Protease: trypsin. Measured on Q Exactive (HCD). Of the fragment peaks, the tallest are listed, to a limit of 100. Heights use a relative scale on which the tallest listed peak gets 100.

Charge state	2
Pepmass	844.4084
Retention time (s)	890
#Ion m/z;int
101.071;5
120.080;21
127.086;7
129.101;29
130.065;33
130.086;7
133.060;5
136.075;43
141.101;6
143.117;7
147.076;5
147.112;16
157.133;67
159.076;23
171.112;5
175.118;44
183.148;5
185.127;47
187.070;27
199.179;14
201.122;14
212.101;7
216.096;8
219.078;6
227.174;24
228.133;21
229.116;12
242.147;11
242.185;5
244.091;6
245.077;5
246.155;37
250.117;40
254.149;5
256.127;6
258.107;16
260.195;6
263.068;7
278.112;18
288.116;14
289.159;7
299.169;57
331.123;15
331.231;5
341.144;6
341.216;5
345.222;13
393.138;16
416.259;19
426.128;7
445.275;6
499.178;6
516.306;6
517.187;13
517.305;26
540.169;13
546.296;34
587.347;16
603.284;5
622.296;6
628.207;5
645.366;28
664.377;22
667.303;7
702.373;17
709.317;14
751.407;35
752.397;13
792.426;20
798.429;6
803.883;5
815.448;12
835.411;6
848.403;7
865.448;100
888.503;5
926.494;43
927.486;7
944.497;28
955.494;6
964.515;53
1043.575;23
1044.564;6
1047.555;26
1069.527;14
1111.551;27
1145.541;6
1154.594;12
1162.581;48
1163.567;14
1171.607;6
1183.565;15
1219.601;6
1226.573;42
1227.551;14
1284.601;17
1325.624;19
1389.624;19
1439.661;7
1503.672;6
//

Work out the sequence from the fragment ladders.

The neutral mass calculated from the precursor m/z 844.4084 and charge 2+ is 1686.802 Da.

y ladder (C-terminus first), start = water + proton (19.018):
y1 175.118: +156.100 = R
y2 246.155: +71.037 = A
y3 345.222: +99.067 = V
y4 416.259: +71.037 = A
y5 517.305: +101.046 = T
y6 664.377: +147.072 = F
y7 751.407: +87.030 = S
y8 865.448: +114.041 = N
y9 964.515: +99.067 = V
y10 1111.551: +147.036 = M(+15.99)
y11 1226.573: +115.022 = D
y13 1503.672: +277.099 = tentatively N + Y, order unknown
Subtracting the last y ion from MH+: 184.14 = tentatively A + L/I, order unknown

b ladder, starting at 1.007 for a proton, read from the N-terminus:
b2 185.127: +184.120 = tentatively A + L/I, order unknown
b3 299.169: +114.042 = N

Across the two ladders, b 299.169 to the complement of y 1226.573: 163.07 = Y

Partial sequence: [184.120 Da]NYDM[Oxidation]VNSFTAVAR.

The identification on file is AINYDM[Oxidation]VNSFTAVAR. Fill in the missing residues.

184.120 = AI (calculated 184.121)
The peptide's calculated mass is 1686.804 Da.

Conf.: high
Identified fragments: 175.118 y1, 246.155 y2, 345.222 y3, 416.259 y4, 517.305 y5, 664.377 y6, 751.407 y7, 865.448 y8, 964.515 y9, 1111.551 y10, 1226.573 y11, 1503.672 y13, 185.127 b2, 299.169 b3, 1047.555 y10-CH4SO, 1162.581 y11-CH4SO, 157.133 a2, 242.147 int AVA, 393.138 int NYD, 426.128 int YDM[Oxidation], 540.169 int NYDM[Oxidation], 120.080 Imm-F, 136.075 Imm-Y